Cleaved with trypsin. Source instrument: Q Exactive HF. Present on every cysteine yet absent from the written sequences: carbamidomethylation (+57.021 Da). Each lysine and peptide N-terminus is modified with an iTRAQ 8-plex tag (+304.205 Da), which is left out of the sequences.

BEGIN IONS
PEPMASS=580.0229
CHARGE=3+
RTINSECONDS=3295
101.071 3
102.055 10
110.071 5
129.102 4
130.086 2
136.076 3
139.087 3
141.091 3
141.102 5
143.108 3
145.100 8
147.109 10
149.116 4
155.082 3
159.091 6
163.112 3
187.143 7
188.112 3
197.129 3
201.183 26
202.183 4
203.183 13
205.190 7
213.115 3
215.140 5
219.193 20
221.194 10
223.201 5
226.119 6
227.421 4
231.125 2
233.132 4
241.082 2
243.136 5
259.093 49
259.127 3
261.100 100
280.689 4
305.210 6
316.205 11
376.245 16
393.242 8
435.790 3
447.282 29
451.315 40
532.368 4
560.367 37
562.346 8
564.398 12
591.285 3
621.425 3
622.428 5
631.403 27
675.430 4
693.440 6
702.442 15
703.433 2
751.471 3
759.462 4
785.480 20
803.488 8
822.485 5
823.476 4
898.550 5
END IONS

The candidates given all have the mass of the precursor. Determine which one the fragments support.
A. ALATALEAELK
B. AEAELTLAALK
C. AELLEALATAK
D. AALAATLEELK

AALAATLEELK, choice D. Matched ions (b and y): 5 for A, 3 for B, 2 for C and 10 for D.

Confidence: 0.99
Annotated peaks:
451.315  y1
560.367  b3
447.282  b2
631.403  b4
785.480  b6-H2O
376.245  b1
702.442  b5
564.398  y2
102.055  imm E
803.488  b6
693.440  y3
305.210  whole tag
822.485  y4
532.368  a3
675.430  y3-H2O